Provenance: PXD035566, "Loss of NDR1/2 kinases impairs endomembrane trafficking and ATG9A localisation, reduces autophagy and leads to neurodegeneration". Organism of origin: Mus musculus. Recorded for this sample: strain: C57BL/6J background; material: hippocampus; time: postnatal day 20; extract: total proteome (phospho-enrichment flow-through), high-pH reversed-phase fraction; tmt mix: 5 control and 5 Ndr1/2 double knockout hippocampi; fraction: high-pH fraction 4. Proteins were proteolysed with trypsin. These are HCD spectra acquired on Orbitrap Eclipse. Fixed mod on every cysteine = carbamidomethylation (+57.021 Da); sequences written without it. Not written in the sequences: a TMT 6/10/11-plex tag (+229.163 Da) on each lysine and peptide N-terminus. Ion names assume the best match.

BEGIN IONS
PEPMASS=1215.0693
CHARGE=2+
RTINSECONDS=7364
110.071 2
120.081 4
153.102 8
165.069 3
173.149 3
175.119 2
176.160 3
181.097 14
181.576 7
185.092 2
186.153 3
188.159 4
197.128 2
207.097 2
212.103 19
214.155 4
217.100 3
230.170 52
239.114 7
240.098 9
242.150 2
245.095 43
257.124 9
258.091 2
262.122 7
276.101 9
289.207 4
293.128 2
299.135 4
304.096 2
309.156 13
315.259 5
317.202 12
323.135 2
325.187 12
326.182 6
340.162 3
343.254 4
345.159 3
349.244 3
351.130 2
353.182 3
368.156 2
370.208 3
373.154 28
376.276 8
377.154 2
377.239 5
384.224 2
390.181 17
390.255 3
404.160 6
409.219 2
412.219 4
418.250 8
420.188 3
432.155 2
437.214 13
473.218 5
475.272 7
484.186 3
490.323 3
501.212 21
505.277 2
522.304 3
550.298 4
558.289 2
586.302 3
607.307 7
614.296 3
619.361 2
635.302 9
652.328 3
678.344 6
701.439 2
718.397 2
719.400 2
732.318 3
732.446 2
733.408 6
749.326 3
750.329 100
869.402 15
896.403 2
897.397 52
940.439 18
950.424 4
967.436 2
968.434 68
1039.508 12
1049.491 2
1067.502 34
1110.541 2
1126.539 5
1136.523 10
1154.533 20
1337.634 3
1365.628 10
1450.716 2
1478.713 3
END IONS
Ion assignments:
207.10: y2 +ST
317.20: b1 +S
418.25: b2 +T
475.27: b3 +G
635.30: b4 +C
750.33: b5 +D
897.40: b6 +F
968.43: b7 +A
1067.50: b8 +V
1154.53: b9 +S
1365.63: b11 +PN
1478.71: b12 +L
558.29: y5-H2O
732.32: b5-H2O
950.42: b7-H2O
1049.49: b8-H2O
1136.52: b9-H2O
289.21: a1
390.26: a2
607.31: a4
869.40: a6
940.44: a7
1039.51: a8
1126.54: a9
1337.63: a11
1450.72: a12
185.09: internal SP
212.10: internal PN
214.16: internal QI-CO
217.10: internal M(ox)P-CO
242.15: internal QI
245.10: internal M(ox)P
257.12: internal QQ
299.14: internal SPN
325.19: internal PNL
370.21: internal QQI
412.22: internal SPNL
120.08: F immonium
230.17: tag ion
Candidates, best first:
- STGCDFAVSPNLM(ox)PMQQIST - 65%
- STGCDFAVSPNLMPM(ox)QQIST - 30%
Protein: Succinyl-CoA:3-ketoacid coenzyme A transferase 1, mitochondrial (Oxct1, Q9D0K2) | Organism: Mus musculus | Precursor neutral mass: 2428.124 Da